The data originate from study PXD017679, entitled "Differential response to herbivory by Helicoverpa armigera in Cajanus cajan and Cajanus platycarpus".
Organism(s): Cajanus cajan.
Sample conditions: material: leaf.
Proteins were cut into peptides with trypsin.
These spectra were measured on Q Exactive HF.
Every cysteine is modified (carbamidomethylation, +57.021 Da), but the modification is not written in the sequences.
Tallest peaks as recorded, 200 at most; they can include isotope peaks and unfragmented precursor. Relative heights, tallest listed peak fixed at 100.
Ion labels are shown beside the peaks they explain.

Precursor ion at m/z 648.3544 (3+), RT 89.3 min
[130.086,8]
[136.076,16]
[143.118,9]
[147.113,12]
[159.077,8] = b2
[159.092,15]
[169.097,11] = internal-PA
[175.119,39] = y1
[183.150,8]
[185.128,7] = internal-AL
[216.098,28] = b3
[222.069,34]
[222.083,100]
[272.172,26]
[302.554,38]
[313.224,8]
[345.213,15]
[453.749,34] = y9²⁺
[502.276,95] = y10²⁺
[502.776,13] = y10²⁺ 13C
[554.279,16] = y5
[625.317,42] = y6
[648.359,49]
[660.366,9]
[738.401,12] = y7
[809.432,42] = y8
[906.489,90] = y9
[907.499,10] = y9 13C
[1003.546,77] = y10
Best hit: TGGLGDVLGGLPPALAANGHR (prob. 90%)
Modifications: none; Chemical formula: C84H139N27O26; Cleavages seen: 9 of 20; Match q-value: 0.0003; Protein: Granule-bound starch synthase 1, chloroplastic/amyloplastic (KK1_002097, A0A151SMA7); Residues: 103-123; Precursor neutral mass: 1942.041 Da; Order not shown by the fragments: T1-G2, L4-L11, A17-H20